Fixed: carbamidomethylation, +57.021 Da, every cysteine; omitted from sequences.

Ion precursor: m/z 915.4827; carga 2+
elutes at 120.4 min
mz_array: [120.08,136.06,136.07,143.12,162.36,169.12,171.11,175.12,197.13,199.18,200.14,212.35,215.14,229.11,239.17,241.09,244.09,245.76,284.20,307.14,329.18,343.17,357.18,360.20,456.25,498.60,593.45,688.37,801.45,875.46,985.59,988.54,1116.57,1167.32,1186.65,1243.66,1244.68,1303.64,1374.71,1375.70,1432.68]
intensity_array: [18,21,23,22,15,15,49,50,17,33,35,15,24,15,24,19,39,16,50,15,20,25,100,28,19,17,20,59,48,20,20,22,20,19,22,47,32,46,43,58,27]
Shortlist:
1) IDQVMGNSALLSQINAR | 99%
Molecular formula: C76H132N24O26S; Mass error: +2.4 ppm; Bond coverage: 10 of 16; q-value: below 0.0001; Organism: Proteus mirabilis; Precursor neutral mass: 1828.951 Da; Residues the ladder does not order: I1-D2, N7-S8, A9-L10, S12-I14, N15-A16
Fragment ions:
y1 +R: 175.12
y3 +NA: 360.20
y6 +SQI: 688.37
y7 +L: 801.45
y9 +AL: 985.59
y11 +NS: 1186.65
y12 +G: 1243.66
y13 +M: 1374.71
b2 +ID: 229.11
b3 +Q: 357.18
b4 +V: 456.25
y3-NH3: 343.17
a3: 329.18
int DQ: 244.09

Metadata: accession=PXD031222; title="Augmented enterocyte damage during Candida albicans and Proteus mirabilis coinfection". The study's record names Candida albicans and Proteus mirabilis HI4320. Sample details: strain: HI4320; medium: KBM cell culture medium; treatment: none (unconditioned medium); time: 5 h. Proteolysis: trypsin. Which instrument? Q Exactive HF.